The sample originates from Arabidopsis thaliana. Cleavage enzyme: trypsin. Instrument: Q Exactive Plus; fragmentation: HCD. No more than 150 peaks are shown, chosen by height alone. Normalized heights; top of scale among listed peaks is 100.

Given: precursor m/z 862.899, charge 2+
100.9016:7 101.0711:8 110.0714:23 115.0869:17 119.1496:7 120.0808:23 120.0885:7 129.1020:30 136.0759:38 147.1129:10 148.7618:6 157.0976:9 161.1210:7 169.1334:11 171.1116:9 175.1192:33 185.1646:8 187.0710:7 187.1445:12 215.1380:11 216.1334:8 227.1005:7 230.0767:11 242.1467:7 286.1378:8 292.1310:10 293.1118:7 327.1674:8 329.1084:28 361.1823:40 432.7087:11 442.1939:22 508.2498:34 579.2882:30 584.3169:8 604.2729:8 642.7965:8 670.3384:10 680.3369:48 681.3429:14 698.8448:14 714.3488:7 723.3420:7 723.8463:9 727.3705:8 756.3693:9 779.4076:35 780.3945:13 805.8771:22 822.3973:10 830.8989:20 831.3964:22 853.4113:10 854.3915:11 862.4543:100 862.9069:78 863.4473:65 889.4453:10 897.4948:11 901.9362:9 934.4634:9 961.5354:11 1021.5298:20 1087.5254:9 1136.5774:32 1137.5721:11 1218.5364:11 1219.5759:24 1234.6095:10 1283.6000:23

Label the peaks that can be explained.
  175.1192 y1+
  361.1823 y3+
  508.2498 y4+
  579.2882 y5+
  680.3369 y6+
  779.4076 y7+
  1021.5298 y8+
  1136.5774 y9+
  1283.6000 y10+
  698.8448 y11++
  329.1084 b3+
  442.1939 b4+
  187.0710 a2+
  830.8989 prec-CH4SO++
  854.3915 prec-NH3++
  230.0767 internal DN
  604.2729 internal M[+15.9949]DK[+114.0429]V
  120.0808 immonium F
  681.3429 y6+ 13C
  831.3964 prec-CH4SO++ 13C
  1137.5721 y9+ 13C

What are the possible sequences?
* [+42.0106]-GDNLM[+15.9949]DK[+114.0429]VTAFGER (confidence 0.99)

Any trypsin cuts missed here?
Zero.

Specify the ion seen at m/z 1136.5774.
m/z 1136.5774: y9+, the last 9 residues (DKVTAFGER), charge 1+.